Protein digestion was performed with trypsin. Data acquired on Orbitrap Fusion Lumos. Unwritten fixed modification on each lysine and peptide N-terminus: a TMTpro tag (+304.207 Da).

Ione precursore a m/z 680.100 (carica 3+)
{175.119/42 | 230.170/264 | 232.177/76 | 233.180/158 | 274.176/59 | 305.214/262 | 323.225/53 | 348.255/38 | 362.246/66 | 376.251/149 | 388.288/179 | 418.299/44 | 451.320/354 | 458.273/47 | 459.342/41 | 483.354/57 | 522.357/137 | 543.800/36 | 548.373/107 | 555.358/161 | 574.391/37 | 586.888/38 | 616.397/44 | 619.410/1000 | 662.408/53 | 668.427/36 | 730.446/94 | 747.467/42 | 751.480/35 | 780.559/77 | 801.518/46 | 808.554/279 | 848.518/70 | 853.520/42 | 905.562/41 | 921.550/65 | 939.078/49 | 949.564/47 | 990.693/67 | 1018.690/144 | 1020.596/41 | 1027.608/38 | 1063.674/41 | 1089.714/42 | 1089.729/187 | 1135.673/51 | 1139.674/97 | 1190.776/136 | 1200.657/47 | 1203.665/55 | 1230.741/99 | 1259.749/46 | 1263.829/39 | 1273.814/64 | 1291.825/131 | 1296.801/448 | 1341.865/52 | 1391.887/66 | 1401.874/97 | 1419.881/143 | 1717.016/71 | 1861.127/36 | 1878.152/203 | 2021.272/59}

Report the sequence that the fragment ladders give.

At charge 3+, a precursor m/z of 680.100 gives a neutral mass of 2037.278 Da.

y series, C-terminal residue first, counted from water plus a proton (19.018):
y1 451.320: +432.302 = K(+304.21)
y2 522.357: +71.037 = A
y3 619.410: +97.053 = P
y4 747.467: +128.057 = Q
y5 848.518: +101.051 = T
y6 949.564: +101.046 = T
y7 1020.596: +71.032 = A
y9 1230.741: +210.145 = possibly L/I + P (order not shown)
What remains between the final y ion and the whole peptide (MH+)? 807.54 = possibly A + K(+304.21), after taking off the terminal +304.21 (order not shown)

Series: b; read from: N-terminus; start: a proton (1.007):
b1 376.251: +375.244 = A with the terminal +304.21
b2 808.554: +432.303 = K(+304.21)
b4 1018.690: +210.136 = possibly L/I + P (order not shown)
b5 1089.729: +71.039 = A
b6 1190.776: +101.047 = T
b7 1291.825: +101.049 = T
b8 1419.881: +128.056 = Q
MH+ - H2O - last b ion: 600.39 = an unread stretch

These steps get as far as AK[210.136 Da]ATTQPAK, leaving the gaps open.

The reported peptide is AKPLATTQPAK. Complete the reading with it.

PL accounts for the 210.136 gap (calc. 210.137).
The whole peptide comes to 2037.277 Da, against 2037.278 measured.

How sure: 99%
Identified fragments:
619.41: y3
451.32: y1
808.55: b2
305.21: tag ion
1089.73: b5
376.25: b1
1018.69: b4
1419.88: b8
522.36: y2
1190.78: b6
1291.83: b7
1230.74: y9
1401.87: b8-H2O
730.45: y4-NH3
780.56: a2
848.52: y5
990.69: a4
1391.89: a8
1273.81: b7-H2O
949.56: y6
747.47: y4
1020.60: y7
1263.83: a7
348.26: a1
586.89: b6-H2O 2+